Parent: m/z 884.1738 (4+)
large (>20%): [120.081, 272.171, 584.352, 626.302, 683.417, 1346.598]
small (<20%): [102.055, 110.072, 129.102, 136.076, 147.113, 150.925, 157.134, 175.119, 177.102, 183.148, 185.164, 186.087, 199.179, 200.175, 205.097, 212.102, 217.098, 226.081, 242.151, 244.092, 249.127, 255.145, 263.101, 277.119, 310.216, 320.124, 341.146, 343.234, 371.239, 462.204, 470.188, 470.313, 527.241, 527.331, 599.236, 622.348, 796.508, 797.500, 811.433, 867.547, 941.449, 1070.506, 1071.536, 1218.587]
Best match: GQFGHVW[Oxidation]IEFEPNEEGAGFEFENAIVGGVVPR 40%; other 60%
Observed mass: 3532.666 Da
Assigned peaks: 175.119 y1 | 272.171 y2 | 371.239 y3 | 470.313 y4 | 527.331 y5 | 584.352 y6 | 683.417 y7 | 796.508 y8 | 867.547 y9 | 186.087 b2 | 527.241 b5 | 626.302 b6 | 941.449 b8 | 1070.506 b9 | 1346.598 b11 | 255.145 y2-NH3 | 177.102 int FG-CO | 205.097 int FG | 212.102 int PN | 226.081 int NE-H2O | 244.092 int NE | 277.119 int EF | 341.146 int EPN | 470.188 int EPNE | 102.055 Imm-E | 110.072 Imm-H | 120.081 Imm-F

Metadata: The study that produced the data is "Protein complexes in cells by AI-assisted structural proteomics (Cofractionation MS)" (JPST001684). Organism(s): Bacillus subtilis subsp. subtilis str. 168. The sample: strain: 168. Proteolysis was carried out with trypsin. What were the spectra measured on? Q Exactive.